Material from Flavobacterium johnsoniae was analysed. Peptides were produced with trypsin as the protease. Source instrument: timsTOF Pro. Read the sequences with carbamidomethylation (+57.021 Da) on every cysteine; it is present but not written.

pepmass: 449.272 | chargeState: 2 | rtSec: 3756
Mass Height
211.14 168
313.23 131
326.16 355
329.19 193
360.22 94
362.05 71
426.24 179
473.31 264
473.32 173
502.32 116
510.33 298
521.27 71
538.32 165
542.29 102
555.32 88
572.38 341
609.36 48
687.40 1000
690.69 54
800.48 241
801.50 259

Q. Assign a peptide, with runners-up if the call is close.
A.
1. PIDVINVK (99%)

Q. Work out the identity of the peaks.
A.
- 360.22: y3
- 473.31: y4
- 572.38: y5
- 687.40: y6
- 800.48: y7
- 211.14: b2
- 538.32: b5
- 510.33: a5